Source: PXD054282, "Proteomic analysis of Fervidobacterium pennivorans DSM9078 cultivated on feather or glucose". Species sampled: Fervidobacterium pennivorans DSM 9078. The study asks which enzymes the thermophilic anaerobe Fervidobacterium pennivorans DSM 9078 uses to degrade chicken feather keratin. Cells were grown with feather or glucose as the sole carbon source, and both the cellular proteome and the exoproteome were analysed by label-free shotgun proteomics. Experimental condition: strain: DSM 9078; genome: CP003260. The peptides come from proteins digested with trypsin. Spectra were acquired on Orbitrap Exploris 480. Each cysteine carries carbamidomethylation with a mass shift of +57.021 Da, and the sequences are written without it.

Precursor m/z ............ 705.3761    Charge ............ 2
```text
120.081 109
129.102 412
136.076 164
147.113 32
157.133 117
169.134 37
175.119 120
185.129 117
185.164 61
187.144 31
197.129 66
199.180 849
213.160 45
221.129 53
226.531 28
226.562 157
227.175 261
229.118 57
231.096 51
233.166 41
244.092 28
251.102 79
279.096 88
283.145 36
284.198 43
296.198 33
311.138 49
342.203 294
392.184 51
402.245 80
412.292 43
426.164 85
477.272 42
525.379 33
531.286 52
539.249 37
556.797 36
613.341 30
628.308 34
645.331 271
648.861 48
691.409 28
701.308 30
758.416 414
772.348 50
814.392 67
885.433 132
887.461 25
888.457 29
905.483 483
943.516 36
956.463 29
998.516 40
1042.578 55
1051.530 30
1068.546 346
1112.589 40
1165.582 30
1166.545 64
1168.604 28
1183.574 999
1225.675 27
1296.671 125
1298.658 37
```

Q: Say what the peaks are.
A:
  175.119 y1
  402.245 y3
  531.286 y4
  645.331 y5
  758.416 y6
  905.483 y7
  1068.546 y8
  1183.574 y9
  227.175 b2
  342.203 b3
  628.308 y5-NH3
  888.457 y7-NH3
  1051.530 y8-NH3
  1166.545 y9-NH3
  199.180 a2
  229.118 int(ID)
  244.092 int(NE)
  251.102 int(DY-CO)
  279.096 int(DY)
  283.145 int(YF-CO)
  311.138 int(YF)
  392.184 int(IDY)
  426.164 int(DYF)
  539.249 int(IDYF)
  120.081 F immonium
  136.076 Y immonium

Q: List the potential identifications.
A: IIDYFINENLR
Estimated confidence: 0.99

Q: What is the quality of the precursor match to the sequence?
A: Calc. m/z 705.3748, error +1.8 ppm.